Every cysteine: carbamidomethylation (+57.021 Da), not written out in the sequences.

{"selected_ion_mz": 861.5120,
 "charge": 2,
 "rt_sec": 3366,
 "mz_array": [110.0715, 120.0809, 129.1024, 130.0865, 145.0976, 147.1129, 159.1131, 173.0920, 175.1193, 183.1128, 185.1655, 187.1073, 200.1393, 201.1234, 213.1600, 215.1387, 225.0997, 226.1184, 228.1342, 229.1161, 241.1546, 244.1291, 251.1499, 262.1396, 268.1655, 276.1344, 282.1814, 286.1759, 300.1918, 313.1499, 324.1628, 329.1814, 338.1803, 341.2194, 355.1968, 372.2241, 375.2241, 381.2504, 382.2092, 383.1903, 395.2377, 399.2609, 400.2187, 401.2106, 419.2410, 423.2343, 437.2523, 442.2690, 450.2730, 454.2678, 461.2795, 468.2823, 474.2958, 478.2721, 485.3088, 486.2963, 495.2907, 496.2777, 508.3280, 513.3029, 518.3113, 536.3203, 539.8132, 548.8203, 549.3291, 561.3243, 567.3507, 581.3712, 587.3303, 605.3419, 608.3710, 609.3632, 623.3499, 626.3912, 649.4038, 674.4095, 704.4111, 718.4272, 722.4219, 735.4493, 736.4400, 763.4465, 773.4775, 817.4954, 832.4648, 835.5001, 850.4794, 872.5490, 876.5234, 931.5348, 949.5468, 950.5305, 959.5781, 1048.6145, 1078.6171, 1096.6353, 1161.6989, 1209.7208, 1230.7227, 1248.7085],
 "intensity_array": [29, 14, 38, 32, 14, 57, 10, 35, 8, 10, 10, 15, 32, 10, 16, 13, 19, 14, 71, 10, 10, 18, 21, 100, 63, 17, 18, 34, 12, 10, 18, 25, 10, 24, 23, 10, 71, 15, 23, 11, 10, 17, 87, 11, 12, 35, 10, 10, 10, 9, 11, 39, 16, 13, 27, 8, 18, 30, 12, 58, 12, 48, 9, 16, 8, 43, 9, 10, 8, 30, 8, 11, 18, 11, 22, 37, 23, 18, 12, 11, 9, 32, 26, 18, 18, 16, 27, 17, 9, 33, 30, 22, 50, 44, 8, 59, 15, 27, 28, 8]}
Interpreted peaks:
147.11: y1 +K
262.14: y2 +D
375.22: y3 +L
474.30: y4 +V
561.32: y5 +S
674.41: y6 +L
773.48: y7 +V
872.55: y8 +V
959.58: y9 +S
1096.64: y10 +H
548.82: y10++
1209.72: y11 +I
173.09: b2 +AT
286.18: b3 +L
400.22: b4 +N
513.30: b5 +I
626.39: b6 +I
763.45: b7 +H
850.48: b8 +S
949.55: b9 +V
1048.61: b10 +V
1161.70: b11 +L
129.10: y1-H2O
130.09: y1-NH3
244.13: y2-H2O
1078.62: y10-H2O
539.81: y10-H2O++
268.17: b3-H2O
382.21: b4-H2O
383.19: b4-NH3
495.29: b5-H2O
496.28: b5-NH3
608.37: b6-H2O
609.36: b6-NH3
832.46: b8-H2O
931.53: b9-H2O
1230.72: b12-H2O
145.10: a2
372.22: a4
485.31: a5
735.45: a7
159.11: int SV-CO
183.11: int LS-H2O
185.17: int VL-CO
187.11: int SV
200.14: int LN-CO
201.12: int LS
213.16: int VL
215.14: int TL
225.10: int HS
228.13: int LN
229.12: int LD
251.15: int IH
282.18: int VLS-H2O
300.19: int VLS
329.18: int TLN
338.18: int IHS
341.22: int LNI
399.26: int SVVL
423.23: int HSVV
437.25: int IHSV
442.27: int TLNI
110.07: imm(H)
Call: ATLNIIHSVVLSVLDK
Match probability: 0.99
Mods: none
Chemical formula: C78H136N20O23
Calculated mass: 1721.0087 Da
Precursor error: +0.4 ppm
Backbone bonds with an ion: 14 of 15
Measured neutral mass: 1721.009 Da

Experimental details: Fragmentation used: HCD. Material: synthetic peptides.